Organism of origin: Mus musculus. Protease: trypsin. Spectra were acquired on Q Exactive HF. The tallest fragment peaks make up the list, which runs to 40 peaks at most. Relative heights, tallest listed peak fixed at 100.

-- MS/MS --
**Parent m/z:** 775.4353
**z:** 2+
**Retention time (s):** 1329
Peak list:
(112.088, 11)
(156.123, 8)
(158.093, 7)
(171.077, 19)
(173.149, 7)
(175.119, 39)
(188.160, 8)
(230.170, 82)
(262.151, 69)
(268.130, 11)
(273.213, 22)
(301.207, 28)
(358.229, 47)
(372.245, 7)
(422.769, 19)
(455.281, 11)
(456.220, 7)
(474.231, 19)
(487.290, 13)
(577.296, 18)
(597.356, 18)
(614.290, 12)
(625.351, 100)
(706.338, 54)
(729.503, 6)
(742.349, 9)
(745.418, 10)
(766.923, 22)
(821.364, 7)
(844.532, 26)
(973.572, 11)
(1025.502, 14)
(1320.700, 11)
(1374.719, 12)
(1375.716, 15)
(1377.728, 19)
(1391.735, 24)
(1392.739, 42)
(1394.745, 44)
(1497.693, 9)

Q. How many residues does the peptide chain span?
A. 10 residues.

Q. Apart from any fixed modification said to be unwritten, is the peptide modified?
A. Yes, it bears a TMT 6/10/11-plex tag on the N-terminus and a TMT 6/10/11-plex tag on K3.

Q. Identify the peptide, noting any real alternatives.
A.
1. [+229.1629]-AAK[+229.1629]DEVSESR (very strong, 99%)

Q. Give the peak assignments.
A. 230.17 [whole tag]; 262.15 [y2]; 706.34 [y6]; 175.12 [y1]; 301.21 [b1]; 844.53 [b4]; 766.92 [prec-NH3²⁺]; 273.21 [a1]; 577.30 [y5]; 487.29 [b5²⁺]; 973.57 [b5]; 112.09 [imm R-NH3]; 372.25 [b2]; 158.09 [y1-NH3]; 821.36 [y7]; 729.50 [b3]

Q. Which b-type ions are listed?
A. b1, b2, b3, b4 and b5.

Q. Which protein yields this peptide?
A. Neurofilament light polypeptide (Nefl, P08551), residues 301 to 310.

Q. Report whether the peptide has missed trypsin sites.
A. 1, namely after K3.

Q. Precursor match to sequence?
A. Calculated m/z: 775.4329; error: +3.0 ppm.